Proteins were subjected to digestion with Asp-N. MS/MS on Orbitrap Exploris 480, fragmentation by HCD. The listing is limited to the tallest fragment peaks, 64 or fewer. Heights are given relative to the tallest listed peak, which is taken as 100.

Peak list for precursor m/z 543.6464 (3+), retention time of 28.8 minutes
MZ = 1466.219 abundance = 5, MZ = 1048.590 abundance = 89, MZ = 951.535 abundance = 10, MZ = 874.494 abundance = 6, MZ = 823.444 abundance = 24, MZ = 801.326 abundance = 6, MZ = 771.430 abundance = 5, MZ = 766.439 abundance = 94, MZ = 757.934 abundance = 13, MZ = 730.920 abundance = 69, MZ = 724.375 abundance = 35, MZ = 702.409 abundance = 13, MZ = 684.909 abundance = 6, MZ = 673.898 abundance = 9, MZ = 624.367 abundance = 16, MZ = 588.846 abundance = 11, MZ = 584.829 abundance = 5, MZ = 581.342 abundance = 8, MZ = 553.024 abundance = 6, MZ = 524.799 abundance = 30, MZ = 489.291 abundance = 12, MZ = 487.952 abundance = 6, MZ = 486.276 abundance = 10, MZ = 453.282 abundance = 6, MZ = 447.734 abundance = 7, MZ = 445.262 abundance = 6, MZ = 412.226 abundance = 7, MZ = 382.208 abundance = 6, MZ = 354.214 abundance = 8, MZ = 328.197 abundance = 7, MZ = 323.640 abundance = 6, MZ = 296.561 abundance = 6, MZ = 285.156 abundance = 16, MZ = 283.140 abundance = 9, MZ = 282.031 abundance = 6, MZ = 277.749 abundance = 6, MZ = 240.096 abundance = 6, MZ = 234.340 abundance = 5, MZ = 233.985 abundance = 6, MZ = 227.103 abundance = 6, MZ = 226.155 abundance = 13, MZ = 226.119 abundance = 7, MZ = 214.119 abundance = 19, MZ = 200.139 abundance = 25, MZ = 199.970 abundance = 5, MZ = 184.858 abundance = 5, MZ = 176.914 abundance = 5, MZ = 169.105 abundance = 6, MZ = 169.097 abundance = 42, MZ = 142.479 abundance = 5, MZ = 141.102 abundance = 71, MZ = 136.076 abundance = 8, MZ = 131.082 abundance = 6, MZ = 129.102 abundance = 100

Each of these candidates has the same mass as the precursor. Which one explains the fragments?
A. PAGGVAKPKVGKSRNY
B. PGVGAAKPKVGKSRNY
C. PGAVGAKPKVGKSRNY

Answer A: PAGGVAKPKVGKSRNY.

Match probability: 99%
Peak assignments: 136.076: imm. Y | 141.102: a(2) | 169.097: b(2) | 200.139: int AK | 214.119: int GGV | 226.119: b(3) | 226.155: int KP | 283.140: b(4) | 285.156: int AGGV | 354.214: a(5) | 382.208: b(5) | 412.226: y(7)++ | 453.282: b(10)++ | 486.276: int KSRN | 524.799: y(9)++ | 581.342: b(7) | 588.846: y(10)++ | 624.367: y(11)++ | 673.898: y(12)++ | 702.409: y(13)++ | 724.375: y(6) | 730.920: y(14)++ | 766.439: y(15)++ | 823.444: y(7) | 951.535: y(8) | 1048.590: y(9)